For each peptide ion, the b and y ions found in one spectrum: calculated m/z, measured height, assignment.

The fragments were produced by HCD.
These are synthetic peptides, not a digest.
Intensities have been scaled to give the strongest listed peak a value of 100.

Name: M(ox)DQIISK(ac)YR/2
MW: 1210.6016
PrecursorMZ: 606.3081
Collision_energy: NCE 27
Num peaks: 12
175.119 19 y1
263.070 42 b2
338.182 17 y2
391.128 82 b3
504.212 39 b4
508.288 16 y3
595.320 100 y4
617.296 6 b5
708.404 84 y5
821.488 30 y6
949.547 9 y7
1064.573 3 y8

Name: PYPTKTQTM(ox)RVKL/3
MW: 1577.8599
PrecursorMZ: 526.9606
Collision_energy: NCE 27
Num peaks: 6
261.123 18 b2
560.829 1 y9²⁺
611.353 2 y10²⁺
659.879 100 y11²⁺
741.411 8 y12²⁺
992.556 1 y8

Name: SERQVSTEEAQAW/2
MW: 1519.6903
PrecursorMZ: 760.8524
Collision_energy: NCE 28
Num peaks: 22
205.097 78 y1
217.082 2 b2
276.134 100 y2
373.183 6 b3
404.193 13 y3
459.220 11 b8²⁺
475.230 5 y4
501.242 11 b4
523.741 66 b9²⁺
559.260 59 b10²⁺
600.310 55 b5
604.273 2 y5
623.289 40 b11²⁺
658.807 71 b12²⁺
687.342 22 b6
788.390 18 b7
917.432 39 b8
921.395 1 y8
1046.475 52 b9
1117.512 59 b10
1245.571 80 b11
1316.608 35 b12

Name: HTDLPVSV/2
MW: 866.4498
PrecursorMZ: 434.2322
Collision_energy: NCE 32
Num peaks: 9
118.086 26 y1
205.118 55 y2
239.114 14 b2
282.642 5 b5²⁺
354.141 22 b3
467.225 100 b4
564.278 8 b5
663.346 14 b6
750.378 2 b7

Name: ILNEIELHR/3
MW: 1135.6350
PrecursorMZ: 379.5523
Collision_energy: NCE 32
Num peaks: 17
156.593 3 y2²⁺
175.119 45 y1
213.135 4 y3²⁺
227.175 10 b2
277.656 2 y4²⁺
312.178 29 y2
334.198 5 y5²⁺
341.218 3 b3
398.719 2 y6²⁺
425.262 51 y3
455.741 5 y7²⁺
470.261 3 b4
512.283 2 y8²⁺
554.305 100 y4
667.389 62 y5
796.431 27 y6
910.474 15 y7

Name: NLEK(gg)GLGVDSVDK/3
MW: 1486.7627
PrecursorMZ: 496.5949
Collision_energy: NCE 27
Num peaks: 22
147.113 18 y1
228.134 18 b2
262.140 13 y2
282.137 4 y5²⁺
300.161 4 b4²⁺
331.671 7 y6²⁺
357.177 11 b3
361.208 7 y3
416.724 4 y8²⁺
448.240 20 y4
563.267 89 y5
566.304 18 y10²⁺
599.315 7 b4
630.825 20 y11²⁺
656.336 9 b5
662.336 24 y6
687.367 19 y12²⁺
719.357 100 y7
769.420 6 b6
826.442 9 b7
832.441 9 y8
889.463 25 y9

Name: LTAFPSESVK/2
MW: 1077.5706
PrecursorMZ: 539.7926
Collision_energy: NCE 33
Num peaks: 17
147.113 9 y1
215.139 32 b2
246.181 1 y2
286.176 5 b3
323.674 16 y6²⁺
333.213 9 y3
397.208 6 y7²⁺
433.245 1 b4
462.256 3 y4
530.297 2 b5
549.288 6 y5
646.341 100 y6
746.372 1 b7
793.409 31 y7
864.446 54 y8
932.472 1 b9
965.494 19 y9

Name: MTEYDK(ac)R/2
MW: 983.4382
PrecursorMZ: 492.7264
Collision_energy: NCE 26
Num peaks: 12
175.119 5 y1
233.095 32 b2
312.161 1 y4²⁺
345.224 35 y2
362.138 6 b3
376.682 1 y5²⁺
427.206 11 y6²⁺
460.251 18 y3
623.315 55 y4
640.228 1 b5
752.357 100 y5
853.405 67 y6

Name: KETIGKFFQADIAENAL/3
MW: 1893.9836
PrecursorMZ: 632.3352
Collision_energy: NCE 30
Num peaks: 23
132.102 64 y1
203.139 41 y2
258.145 8 b2
317.182 5 y3
359.193 7 b3
472.277 19 b4
529.298 6 b5
540.298 5 b9²⁺
575.816 15 b10²⁺
633.330 89 b11²⁺
657.393 8 b6
689.872 79 b12²⁺
725.390 86 b13²⁺
789.912 100 b14²⁺
804.461 7 b7
819.430 2 y15²⁺
846.933 68 b15²⁺
882.452 22 b16²⁺
951.530 6 b8
1079.588 5 b9
1150.625 7 b10
1265.652 8 b11
1378.737 2 b12

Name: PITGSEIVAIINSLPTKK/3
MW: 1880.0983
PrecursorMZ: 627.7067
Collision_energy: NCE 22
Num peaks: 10
211.144 14 b2
312.192 1 b3
473.308 4 y4
785.464 10 y15²⁺
787.467 4 y7
835.988 100 y16²⁺
868.477 4 b9
892.530 9 y17²⁺
900.551 3 y8
981.562 3 b10

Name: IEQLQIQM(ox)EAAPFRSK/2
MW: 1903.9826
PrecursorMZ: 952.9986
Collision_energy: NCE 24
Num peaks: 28
234.145 3 y2
243.134 11 b2
371.193 38 b3
390.246 6 y3
484.277 18 b4
537.314 2 y4
612.335 26 b5
634.367 100 y5
705.404 31 y6
711.364 7 y12²⁺
725.419 22 b6
767.906 19 y13²⁺
776.441 19 y7
831.935 39 y14²⁺
836.430 4 b14²⁺
853.478 8 b7
879.946 3 b15²⁺
896.457 11 y15²⁺
905.484 13 y8
1000.513 5 b8
1052.519 13 y9
1129.556 7 b9
1180.578 35 y10
1200.593 11 b10
1271.630 23 b11
1293.662 30 y11
1421.721 20 y12
1534.805 7 y13

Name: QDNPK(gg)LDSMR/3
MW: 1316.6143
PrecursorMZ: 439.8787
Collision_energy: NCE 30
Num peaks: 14
175.119 14 y1
244.093 9 b2
306.159 4 y2
311.155 1 y5²⁺
358.136 11 b3
393.191 44 y3
432.224 2 y6²⁺
455.188 12 b4
480.750 35 y7²⁺
508.218 75 y4
621.302 100 y5
697.326 2 b5
863.440 3 y6
960.493 4 y7